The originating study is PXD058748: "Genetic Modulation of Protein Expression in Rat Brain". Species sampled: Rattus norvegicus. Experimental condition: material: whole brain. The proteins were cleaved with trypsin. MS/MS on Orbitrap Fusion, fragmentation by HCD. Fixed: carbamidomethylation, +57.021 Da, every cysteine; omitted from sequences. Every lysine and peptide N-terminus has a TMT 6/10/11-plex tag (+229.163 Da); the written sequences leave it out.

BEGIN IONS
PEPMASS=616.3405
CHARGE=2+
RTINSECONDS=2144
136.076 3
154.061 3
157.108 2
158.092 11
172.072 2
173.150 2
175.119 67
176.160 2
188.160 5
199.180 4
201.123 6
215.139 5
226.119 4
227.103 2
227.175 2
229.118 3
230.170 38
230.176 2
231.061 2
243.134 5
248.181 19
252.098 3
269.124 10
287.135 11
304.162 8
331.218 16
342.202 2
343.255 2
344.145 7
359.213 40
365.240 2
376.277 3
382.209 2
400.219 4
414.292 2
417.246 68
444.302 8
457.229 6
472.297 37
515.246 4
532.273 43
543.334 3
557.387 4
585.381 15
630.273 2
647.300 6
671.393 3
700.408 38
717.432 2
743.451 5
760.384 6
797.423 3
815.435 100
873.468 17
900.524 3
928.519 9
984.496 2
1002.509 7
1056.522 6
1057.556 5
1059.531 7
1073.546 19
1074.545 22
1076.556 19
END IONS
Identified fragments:
- 175.119: y1 +R
- 304.162: y2 +E
- 417.246: y3 +I
- 532.273: y4 +D
- 647.300: y5 +D
- 760.384: y6 +I
- 873.468: y7 +L
- 359.213: b1 +E
- 472.297: b2 +L
- 585.381: b3 +I
- 700.408: b4 +D
- 815.435: b5 +D
- 928.519: b6 +I
- 1057.556: b7 +E
- 157.108: y1-H2O
- 158.092: y1-NH3
- 287.135: y2-NH3
- 400.219: y3-NH3
- 515.246: y4-NH3
- 630.273: y5-NH3
- 797.423: b5-H2O
- 331.218: a1
- 444.302: a2
- 557.387: a3
- 900.524: a6
- 199.180: internal-LI-CO
- 201.123: internal-ID-CO
- 215.139: internal-IE-CO
- 227.175: internal-LI
- 229.118: internal-ID
- 231.061: internal-DD
- 243.134: internal-IE
- 342.202: internal-LID
- 344.145: internal-IDD
- 457.229: internal-LIDD
- 230.170: tag ion
Rank 1: ELIDDIER
Confidence: firm, 99%
Alternative assignments: none close
Mods: only the fixed ones | Theoretical neutral mass: 1230.6659 Da | Error: +0.5 ppm | Matched intensity: 79% | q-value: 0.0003 | Observed mass: 1230.666 Da | Stretches of unproven order: none